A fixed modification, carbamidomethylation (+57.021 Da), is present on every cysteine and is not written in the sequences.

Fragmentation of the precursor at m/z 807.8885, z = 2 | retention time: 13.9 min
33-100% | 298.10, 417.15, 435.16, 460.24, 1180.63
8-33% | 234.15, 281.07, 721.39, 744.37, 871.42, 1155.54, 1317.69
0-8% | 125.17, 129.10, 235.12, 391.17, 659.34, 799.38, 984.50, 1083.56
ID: CHHPVIGPEQPESK, confident
Formula: C69H107N21O22S
Calculated mass: 1613.7620 Da
Share of listed intensity explained: 94%
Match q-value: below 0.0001
Organism: Myxococcus xanthus
Precursor neutral mass: 1613.762 Da
Order taken from the database: C1-H2, G7-Q10, P11-E12, S13-K14
Matched peaks: 234.15 y2 | 460.24 y4 | 871.42 y8 | 984.50 y9 | 1083.56 y10 | 1180.63 y11 | 1317.69 y12 | 659.34 y12++ | 298.10 b2 | 435.16 b3 | 744.37 b6 | 1155.54 b10 | 129.10 y1-H2O | 417.15 b3-H2O | 799.38 p-NH3++ | 235.12 internal-HP

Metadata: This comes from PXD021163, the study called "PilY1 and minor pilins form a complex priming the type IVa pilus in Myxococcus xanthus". This one is from Myxococcus xanthus DK 1622. Recorded for this sample: strain: DK1622 derivative. The peptides result from digestion with trypsin. The experiment used Q Exactive as its mass spectrometer.